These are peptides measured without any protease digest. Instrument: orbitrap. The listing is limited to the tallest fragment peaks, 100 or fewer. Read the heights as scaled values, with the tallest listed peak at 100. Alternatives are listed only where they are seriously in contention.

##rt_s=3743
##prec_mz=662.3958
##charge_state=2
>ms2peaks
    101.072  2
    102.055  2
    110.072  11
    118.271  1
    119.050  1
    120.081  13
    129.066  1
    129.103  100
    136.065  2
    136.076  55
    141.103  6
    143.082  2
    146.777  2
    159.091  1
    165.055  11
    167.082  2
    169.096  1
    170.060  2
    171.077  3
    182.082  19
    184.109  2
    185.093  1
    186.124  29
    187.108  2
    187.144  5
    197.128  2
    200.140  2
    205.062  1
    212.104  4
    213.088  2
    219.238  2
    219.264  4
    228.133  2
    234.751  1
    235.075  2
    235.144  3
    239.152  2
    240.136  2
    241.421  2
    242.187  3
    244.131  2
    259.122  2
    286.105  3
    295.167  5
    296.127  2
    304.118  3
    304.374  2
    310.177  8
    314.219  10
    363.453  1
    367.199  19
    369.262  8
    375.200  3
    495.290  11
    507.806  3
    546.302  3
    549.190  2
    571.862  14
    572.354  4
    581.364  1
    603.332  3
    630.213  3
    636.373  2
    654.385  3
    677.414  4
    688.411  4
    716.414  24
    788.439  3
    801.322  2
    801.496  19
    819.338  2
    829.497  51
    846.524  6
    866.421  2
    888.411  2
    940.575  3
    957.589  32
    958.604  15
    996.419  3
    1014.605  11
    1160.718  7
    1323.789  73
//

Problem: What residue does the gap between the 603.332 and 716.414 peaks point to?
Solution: The gap is 113.082, which matches leucine or isoleucine (L/I), residue mass 113.084.

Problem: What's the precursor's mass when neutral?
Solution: 1322.777 Da, from (m/z − 1.00728) × 2.

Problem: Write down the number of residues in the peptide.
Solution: Length: 11 residues.

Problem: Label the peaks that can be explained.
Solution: [(182.082, "y1"), (310.177, "y2"), (367.199, "y3"), (495.290, "y4"), (546.302, "b4"), (603.332, "b5"), (716.414, "b6"), (829.497, "b7"), (957.589, "b8"), (1014.605, "b9"), (507.806, "b9^2"), (571.862, "b10^2"), (940.575, "b8-NH3"), (801.496, "a7"), (1323.789, "precursor"), (314.219, "KGK internal"), (102.055, "immonium E"), (120.081, "immonium F"), (136.076, "immonium Y")]

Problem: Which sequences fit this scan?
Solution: RLFEGIIKGKY - confident, 99%